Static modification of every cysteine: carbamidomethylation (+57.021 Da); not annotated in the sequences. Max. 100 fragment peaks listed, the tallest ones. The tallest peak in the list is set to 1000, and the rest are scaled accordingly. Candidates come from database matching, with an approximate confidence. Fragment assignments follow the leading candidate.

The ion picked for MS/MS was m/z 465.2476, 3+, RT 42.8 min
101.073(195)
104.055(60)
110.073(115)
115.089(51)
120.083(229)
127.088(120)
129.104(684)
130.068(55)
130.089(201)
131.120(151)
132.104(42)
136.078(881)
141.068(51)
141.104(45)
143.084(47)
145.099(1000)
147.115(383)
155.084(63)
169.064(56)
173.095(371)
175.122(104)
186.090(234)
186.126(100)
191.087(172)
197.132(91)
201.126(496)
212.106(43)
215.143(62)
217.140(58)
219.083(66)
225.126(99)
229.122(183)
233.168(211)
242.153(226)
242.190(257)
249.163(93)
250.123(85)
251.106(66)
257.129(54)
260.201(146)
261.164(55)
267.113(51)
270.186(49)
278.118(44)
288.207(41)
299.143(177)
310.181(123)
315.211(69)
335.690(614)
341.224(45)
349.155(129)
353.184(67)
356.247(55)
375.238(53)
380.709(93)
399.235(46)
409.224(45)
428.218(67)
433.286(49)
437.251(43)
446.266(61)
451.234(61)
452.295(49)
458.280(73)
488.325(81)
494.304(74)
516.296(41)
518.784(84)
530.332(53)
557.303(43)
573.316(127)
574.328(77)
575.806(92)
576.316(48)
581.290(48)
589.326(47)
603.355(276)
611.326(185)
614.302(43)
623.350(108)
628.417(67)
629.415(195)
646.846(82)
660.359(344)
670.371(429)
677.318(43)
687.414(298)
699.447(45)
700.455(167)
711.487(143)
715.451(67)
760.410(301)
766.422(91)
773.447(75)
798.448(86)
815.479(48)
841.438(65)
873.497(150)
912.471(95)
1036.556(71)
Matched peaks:
147.115: y1 +K
310.181: y2 +Y
494.304: y4 +LA
623.350: y5 +E
760.410: y6 +H
380.709: y6++
873.497: y7 +L
437.251: y7++
1036.556: y8 +Y
518.784: y8++
575.806: y9++ +N
611.326: y10++ +A
646.846: y11++ +A
173.095: b2 +TA
129.104: y1-H2O
130.089: y1-NH3
155.084: b2-H2O
145.099: a2
257.129: internal-AAN
349.155: internal-ANY
451.234: internal-HELA
110.073: imm H
136.078: imm Y
Sequence: TAANYLHELAYK
Confidence: 99%
Molecular formula: C64H96N16O19
Monoisotopic mass: 1392.7038 Da
Precursor mass error: +12.3 ppm
Explained intensity: 38%
Bonds covered: 10 of 11
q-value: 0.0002

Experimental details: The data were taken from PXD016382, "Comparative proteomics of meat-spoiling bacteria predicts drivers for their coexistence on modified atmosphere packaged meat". The sample: material: bacterial cells; medium: meat simulation medium; time: exponential growth phase. The digesting enzyme was trypsin. Instrument and fragmentation method: Q Exactive HF-X, HCD.